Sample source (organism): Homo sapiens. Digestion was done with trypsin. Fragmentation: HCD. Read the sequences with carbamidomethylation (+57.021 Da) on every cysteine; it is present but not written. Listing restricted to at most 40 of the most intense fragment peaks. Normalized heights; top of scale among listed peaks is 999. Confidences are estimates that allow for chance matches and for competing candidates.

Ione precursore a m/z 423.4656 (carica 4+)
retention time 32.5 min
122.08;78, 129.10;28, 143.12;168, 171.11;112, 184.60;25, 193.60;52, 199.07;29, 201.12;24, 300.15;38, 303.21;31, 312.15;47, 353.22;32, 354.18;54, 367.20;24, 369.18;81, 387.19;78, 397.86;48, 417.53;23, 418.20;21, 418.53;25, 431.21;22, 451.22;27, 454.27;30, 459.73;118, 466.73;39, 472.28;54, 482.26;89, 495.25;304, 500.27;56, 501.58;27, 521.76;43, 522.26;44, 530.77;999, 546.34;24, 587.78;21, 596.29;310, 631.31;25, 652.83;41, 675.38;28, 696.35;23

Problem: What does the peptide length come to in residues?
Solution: 15 amino acid residues.

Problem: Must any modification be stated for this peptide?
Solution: No, none.

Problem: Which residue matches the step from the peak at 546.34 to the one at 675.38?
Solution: The observed gap, 129.04, agrees with the residue mass of glutamate (E), 129.04.

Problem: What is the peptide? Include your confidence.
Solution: AVESLMAANEEKDRK
Certainty: very high

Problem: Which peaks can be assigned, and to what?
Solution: y2 303.21, y4 546.34, y5 675.38, y7++ 459.73, y8++ 495.25, y9++ 530.77, y9+++ 354.18, y10++ 596.29, y10+++ 397.86, y11++ 652.83, y12++ 696.35, b2 171.11, b3 300.15, b4 387.19, b5 500.27, b6 631.31, y1-H2O 129.10, y7-NH3++ 451.22, y9-H2O++ 521.76, y9-NH3++ 522.26, y10-NH3++ 587.78, b4-H2O 369.18, b5-H2O 482.26, a2 143.12, a5 472.28, internal-SL 201.12